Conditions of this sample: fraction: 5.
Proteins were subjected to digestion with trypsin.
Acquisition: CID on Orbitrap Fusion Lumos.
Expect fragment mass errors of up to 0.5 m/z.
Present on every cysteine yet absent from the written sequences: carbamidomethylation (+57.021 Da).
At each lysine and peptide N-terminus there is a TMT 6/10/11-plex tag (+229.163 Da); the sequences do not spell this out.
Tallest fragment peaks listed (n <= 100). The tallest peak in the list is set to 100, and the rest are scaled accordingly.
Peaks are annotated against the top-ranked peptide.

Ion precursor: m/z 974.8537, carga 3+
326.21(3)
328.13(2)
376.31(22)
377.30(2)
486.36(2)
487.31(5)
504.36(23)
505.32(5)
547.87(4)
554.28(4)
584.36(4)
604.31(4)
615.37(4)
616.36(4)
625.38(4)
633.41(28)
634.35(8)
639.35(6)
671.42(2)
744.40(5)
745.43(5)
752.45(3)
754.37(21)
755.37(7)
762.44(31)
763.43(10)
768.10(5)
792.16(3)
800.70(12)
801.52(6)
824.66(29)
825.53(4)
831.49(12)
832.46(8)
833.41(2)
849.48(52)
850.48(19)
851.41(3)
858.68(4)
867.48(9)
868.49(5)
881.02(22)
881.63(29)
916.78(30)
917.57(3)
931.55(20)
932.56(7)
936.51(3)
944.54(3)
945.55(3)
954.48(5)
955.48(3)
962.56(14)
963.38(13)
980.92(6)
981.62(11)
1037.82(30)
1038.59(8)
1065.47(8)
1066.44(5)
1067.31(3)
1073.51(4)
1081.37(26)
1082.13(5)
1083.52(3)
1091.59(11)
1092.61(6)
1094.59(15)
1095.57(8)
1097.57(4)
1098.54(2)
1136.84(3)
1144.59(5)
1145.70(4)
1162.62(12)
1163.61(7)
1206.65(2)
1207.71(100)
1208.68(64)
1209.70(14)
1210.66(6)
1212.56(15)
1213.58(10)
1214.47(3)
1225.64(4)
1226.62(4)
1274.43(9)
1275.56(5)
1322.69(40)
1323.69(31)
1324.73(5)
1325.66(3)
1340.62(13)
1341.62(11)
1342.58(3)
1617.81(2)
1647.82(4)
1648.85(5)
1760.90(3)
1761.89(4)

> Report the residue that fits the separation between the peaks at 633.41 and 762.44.
Delta = 129.03; match: glutamate (E) (residue mass 129.04).

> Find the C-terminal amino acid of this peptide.
The residue is lysine (K).

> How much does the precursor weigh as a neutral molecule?
The expression (m/z − 1.00728) × 3 evaluates to 2921.539 Da.

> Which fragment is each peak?
y1 = 376.31, y2 = 504.36, y3 = 633.41, y4 = 762.44, y5 = 849.48, y6 = 962.56, y7 = 1091.59, y8 = 1162.62, y11++ = 752.45, y13++ = 858.68, b3 = 584.36, b4 = 671.42, b6 = 931.55, b7 = 1094.59, b8 = 1207.71, b9 = 1322.69, b11++ = 768.10, b12 = 1647.82, b12++ = 824.66, b13 = 1760.90, b13++ = 881.02, b14++ = 916.78, b16++ = 1037.82, b17++ = 1081.37, y2-H2O = 486.36, y2-NH3 = 487.31, y3-H2O = 615.37, y4-H2O = 744.40, y5-H2O = 831.49, y6-H2O = 944.54, y8-H2O = 1144.59, b20++ or y20-H2O++ = 1274.43, y1 iso1 = 377.30, y2 iso1 = 505.32, y3 iso1 = 634.35, y4 iso1 = 763.43, y5 iso1 = 850.48, b6 iso1 = 932.56, y7 iso1 = 1092.61, b7 iso1 = 1095.57, y8 iso1 = 1163.61, b8 iso1 = 1208.68, b9 iso1 = 1323.69, b12 iso1 = 1648.85, b13 iso1 = 1761.89

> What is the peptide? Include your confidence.
#1 QILSEMYIDPDLLAELSEEQK, probability 0.99

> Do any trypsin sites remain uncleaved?
None.

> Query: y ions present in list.
y1, y2, y3, y4, y5, y6, y7, y8, y11 and y13.